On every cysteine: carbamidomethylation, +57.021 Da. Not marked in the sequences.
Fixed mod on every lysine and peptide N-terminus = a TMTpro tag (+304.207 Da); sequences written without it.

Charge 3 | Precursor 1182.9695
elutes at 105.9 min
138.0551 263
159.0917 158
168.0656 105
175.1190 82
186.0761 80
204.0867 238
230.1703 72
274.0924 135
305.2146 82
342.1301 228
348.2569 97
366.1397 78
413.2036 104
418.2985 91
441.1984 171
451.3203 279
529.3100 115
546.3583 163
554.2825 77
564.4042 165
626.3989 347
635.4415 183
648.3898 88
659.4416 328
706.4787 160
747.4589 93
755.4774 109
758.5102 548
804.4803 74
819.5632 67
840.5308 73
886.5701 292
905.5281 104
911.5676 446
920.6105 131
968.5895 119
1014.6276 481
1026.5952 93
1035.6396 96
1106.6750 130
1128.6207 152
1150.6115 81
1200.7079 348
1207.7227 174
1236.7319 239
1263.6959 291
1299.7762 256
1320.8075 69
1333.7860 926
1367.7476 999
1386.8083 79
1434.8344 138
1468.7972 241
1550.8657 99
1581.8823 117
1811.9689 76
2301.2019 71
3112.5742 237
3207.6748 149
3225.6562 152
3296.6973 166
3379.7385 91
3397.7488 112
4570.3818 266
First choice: AAVLVQQWVSYADTELTPAACGATLPALGLR
Assignment confidence: 0.99
Mods: only the fixed ones
Precursor error: -0.3 ppm
Order not shown by the fragments: A1-V3, Y11-D13, T14-E15, P18-A20, T24-L25, P26-L30
Fragment matches: imm W = 159.0917, y1 = 175.1190, tag ion = 305.2146, a1 = 348.2569, b3 = 546.3583, y6 = 626.3989, b4 = 659.4416, b5 = 758.5102, y8 = 840.5308, b6 = 886.5701, y9 = 911.5676, y10 = 968.5895, b7 = 1014.6276, y11 = 1128.6207, b8 = 1200.7079, b9 = 1299.7762, y14 = 1367.7476, b10 = 1386.8083, y15 = 1468.7972, y16 = 1581.8823, y18 = 1811.9689

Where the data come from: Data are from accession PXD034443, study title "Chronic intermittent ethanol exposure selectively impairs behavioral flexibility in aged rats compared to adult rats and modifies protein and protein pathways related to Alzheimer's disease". The biological source of the sample is Rattus norvegicus. Conditions of this sample: material: hippocampus; time: aged (70 weeks old at start); tmt mix: ethanol gavage and water gavage rats; fraction: 15. Protease: trypsin. Instrument of acquisition: Q Exactive HF.